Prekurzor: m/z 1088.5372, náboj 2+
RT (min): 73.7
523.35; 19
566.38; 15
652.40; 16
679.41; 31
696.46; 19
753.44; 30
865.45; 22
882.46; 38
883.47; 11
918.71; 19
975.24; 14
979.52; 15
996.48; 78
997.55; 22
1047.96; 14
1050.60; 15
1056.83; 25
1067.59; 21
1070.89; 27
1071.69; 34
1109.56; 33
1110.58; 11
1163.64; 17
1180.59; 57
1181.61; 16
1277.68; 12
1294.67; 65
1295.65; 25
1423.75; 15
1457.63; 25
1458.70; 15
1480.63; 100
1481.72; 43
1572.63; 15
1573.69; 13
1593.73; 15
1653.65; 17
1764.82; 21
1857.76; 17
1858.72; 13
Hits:
* AGVIAGNIWNALNETEGM[Oxidation]TAK, probability 0.99
Molecular formula: C93H150N26O32S
Theoretical neutral mass: 2175.0630 Da
Intensity explained: 80%
Cleavages seen: 12 of 20
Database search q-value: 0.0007
Source protein: Protein of uncharacterized function (DUF2582) (BatF92_24070, A0A0P0FEN1)
Residues the ladder does not order: A1-V3, G6-N7, L12-E14, G17-M18, T19-K21
Identified fragments:
523.35; 19 "y5"
566.38; 15 "b7-NH3"
652.40; 16 "y6"
679.41; 31 "b8-NH3"
696.46; 19 "b8"
753.44; 30 "y7"
865.45; 22 "b9-NH3 or y8-NH3"
882.46; 38 "y8 or b9"
883.47; 11 "unknown"
918.71; 19 "y17^2"
975.24; 14 "y18^2"
979.52; 15 "b10-NH3 or y9-NH3"
996.48; 78 "y9 or b10"
997.55; 22 "unknown"
1047.96; 14 "unknown"
1050.60; 15 "b11-NH3"
1056.83; 25 "unknown"
1067.59; 21 "b11"
1070.89; 27 "unknown"
1071.69; 34 "unknown"
1109.56; 33 "y10"
1110.58; 11 "y10 M+1"
1163.64; 17 "b12-NH3 or y11-NH3"
1180.59; 57 "y11"
1181.61; 16 "y11 M+1"
1277.68; 12 "b13-NH3 or y12-NH3"
1294.67; 65 "y12"
1295.65; 25 "y12 M+1"
1423.75; 15 "b14"
1457.63; 25 "unknown"
1458.70; 15 "unknown"
1480.63; 100 "y13"
1481.72; 43 "y13 M+1"
1572.63; 15 "unknown"
1573.69; 13 "unknown"
1593.73; 15 "y14"
1653.65; 17 "b16"
1764.82; 21 "y16"
1857.76; 17 "b18"
1858.72; 13 "b18 M+1"

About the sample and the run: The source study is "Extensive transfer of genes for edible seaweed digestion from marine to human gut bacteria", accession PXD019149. The biological source of the sample is Bacteroides thetaiotaomicron. Experimental condition: strain: 3731. Enzymatic digestion was performed using trypsin. The peptide ions were fragmented by CID; the mass spectrometer was LTQ Orbitrap Classic. Expect fragment mass errors of up to 0.5 m/z.